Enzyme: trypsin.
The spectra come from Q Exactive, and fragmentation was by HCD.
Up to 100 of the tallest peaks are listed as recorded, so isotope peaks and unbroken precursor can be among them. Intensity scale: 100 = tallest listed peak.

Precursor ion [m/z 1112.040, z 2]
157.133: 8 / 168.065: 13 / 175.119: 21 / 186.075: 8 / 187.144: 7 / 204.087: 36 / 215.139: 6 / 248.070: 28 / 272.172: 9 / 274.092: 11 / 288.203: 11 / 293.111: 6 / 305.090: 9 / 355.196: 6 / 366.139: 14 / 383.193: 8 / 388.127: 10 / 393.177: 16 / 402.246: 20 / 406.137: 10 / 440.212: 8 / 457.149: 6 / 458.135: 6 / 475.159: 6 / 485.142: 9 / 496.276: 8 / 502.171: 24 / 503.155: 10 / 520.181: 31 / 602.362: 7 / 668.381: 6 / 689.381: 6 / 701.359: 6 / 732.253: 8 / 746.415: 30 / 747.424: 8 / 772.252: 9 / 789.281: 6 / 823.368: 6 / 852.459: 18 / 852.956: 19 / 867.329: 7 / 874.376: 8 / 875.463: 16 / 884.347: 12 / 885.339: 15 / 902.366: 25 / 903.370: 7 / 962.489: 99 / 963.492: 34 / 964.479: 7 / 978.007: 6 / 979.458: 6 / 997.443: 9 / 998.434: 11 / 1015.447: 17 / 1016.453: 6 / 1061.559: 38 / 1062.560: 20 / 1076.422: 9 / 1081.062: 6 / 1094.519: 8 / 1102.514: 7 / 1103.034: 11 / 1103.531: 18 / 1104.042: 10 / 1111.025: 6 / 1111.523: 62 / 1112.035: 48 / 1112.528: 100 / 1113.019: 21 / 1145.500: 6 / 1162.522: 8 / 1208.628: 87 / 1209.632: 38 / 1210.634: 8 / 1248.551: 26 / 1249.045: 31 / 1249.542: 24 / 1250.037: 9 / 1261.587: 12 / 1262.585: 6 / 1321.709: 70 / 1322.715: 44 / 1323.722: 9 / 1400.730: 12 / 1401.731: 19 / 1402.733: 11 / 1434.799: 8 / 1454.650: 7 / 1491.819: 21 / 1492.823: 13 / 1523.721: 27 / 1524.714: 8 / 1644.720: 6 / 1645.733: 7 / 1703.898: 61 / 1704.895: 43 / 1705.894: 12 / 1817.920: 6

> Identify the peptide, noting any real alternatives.
SC(cam)GTNPDGIIFVSEGSTVNLR
ID confidence: very strong

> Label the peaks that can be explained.
| m/z | ion |
|---|---|
| 175.12 | y1 |
| 248.07 | b2 |
| 288.20 | y2 |
| 305.09 | b3 |
| 383.19 | internal-PDGI |
| 388.13 | b4-18 |
| 402.25 | y3 |
| 406.14 | b4 |
| 496.28 | internal-PDGII |
| 502.17 | b5-18 |
| 503.16 | b5-17 |
| 520.18 | b5 |
| 602.36 | y5 |
| 732.25 | b7 |
| 746.42 | y7 |
| 747.42 | y7 isotope |
| 772.25 | b8-17 |
| 789.28 | b8 |
| 852.46 | y16^2+ |
| 852.96 | y16^2+ isotope |
| 874.38 | a9 |
| 875.46 | y8 |
| 884.35 | b9-18 |
| 885.34 | b9-17 |
| 902.37 | b9 |
| 903.37 | b9 isotope |
| 962.49 | y9 |
| 963.49 | y9 isotope |
| 997.44 | b10-18 |
| 998.43 | b10-17 |
| 1015.45 | b10 |
| 1016.45 | b10 isotope |
| 1061.56 | y10 |
| 1062.56 | y10 isotope |
| 1103.03 | prec-18^2+ |
| 1103.53 | prec-17^2+ |
| 1104.04 | prec-17^2+ isotope |
| 1112.04 | prec^2+ |
| 1112.53 | prec^2+ isotope |
| 1145.50 | b11-17 |
| 1162.52 | b11 |
| 1208.63 | y11 |
| 1209.63 | y11 isotope |
| 1210.63 | y11 2nd isotope |
| 1261.59 | b12 |
| 1262.59 | b12 isotope |
| 1321.71 | y12 |
| 1322.72 | y12 isotope |
| 1323.72 | y12 2nd isotope |
| 1434.80 | y13 |
| 1491.82 | y14 |
| 1492.82 | y14 isotope |
| 1703.90 | y16 |
| 1704.90 | y16 isotope |
| 1705.89 | y16 2nd isotope |
| 1817.92 | y17 |

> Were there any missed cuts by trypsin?
Missed sites: 0.

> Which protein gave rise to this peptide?
Metal transporter CNNM4 (CNNM4, Q6P4Q7), residues 57 to 77.